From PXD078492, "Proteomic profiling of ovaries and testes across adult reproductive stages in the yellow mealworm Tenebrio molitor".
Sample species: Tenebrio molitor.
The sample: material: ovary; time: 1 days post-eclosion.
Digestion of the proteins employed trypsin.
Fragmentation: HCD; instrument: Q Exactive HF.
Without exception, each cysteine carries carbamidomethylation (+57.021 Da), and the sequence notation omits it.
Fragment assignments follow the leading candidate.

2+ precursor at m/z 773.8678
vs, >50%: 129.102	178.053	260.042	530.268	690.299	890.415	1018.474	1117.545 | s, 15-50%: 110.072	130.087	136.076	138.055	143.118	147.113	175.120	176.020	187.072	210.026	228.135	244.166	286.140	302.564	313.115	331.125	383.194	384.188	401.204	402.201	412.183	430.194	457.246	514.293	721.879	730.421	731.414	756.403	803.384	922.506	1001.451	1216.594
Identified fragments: 175.120 y1; 530.268 y5; 690.299 y6; 803.384 y7; 890.415 y8; 1018.474 y9; 1117.545 y10; 331.125 b4; 430.194 b5; 1001.451 y9-NH3; 313.115 b4-H2O; 412.183 b5-H2O; 402.201 a5; 187.072 GE internal; 228.135 VQ internal; 286.140 GEV internal
Assignment: GSGEVVQSICPSNGR, high, 99%
Molecular formula: C61H103N21O24S
Monoisotopic mass: 1545.7206 Da
Precursor error: +0.3 ppm
Matched intensity: 47%
Cleavages seen: 8 of 14
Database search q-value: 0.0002
Precursor neutral mass: 1545.721 Da